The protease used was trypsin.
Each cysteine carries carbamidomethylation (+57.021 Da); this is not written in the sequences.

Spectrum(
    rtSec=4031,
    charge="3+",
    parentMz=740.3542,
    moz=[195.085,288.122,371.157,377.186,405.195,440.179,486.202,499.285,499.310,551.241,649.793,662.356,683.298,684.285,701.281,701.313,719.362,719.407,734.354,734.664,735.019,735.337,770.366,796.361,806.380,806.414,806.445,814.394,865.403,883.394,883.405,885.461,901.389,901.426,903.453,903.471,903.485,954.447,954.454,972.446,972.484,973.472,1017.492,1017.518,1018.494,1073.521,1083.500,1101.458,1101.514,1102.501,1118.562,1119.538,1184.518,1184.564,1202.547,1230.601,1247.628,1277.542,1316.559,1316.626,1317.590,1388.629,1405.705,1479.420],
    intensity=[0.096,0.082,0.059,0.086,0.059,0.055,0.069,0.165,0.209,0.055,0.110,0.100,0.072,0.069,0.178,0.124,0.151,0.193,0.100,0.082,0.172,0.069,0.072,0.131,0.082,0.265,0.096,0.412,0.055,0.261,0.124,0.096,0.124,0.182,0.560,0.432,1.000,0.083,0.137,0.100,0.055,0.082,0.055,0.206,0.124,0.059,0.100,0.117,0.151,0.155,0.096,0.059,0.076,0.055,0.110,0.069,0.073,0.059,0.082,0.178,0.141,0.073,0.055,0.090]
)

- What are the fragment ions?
  903.471 [y8], 814.394 [b8], 806.414 [y7], 1017.518 [y9], 901.426 [b9], 1101.514 [b11], 796.361 [b8-H2O], 883.405 [b9-H2O], 701.313 [b7], 649.793 [b13-H2O^2], 1202.547 [b12], 734.354 [precursor-H2O^3], 662.356 [y5], 972.446 [b10], 1083.500 [b11-H2O], 195.085 [b2], 885.461 [y8-H2O], 1118.562 [y10], 954.447 [b10-H2O], 288.122 [internal SAE], 734.664 [precursor-NH3^3], 1184.518 [b12-H2O], 1388.629 [y13-NH3], 683.298 [b7-H2O], 486.202 [b5], 684.285 [b7-NH3], 551.241 [b11^2]

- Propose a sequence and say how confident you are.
  HGFGSNTLSAETNPSGYPNLR
Posterior probability: 0.99

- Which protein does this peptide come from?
  Hepatocyte growth factor-regulated tyrosine kinase substrate (D915_008640, A0A4E0REU2), residues 271 to 291.

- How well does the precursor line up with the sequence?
  With a calculated m/z of 740.3540, the error comes to +0.2 ppm.

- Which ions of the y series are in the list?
  y5, y7, y8, y9 and y10.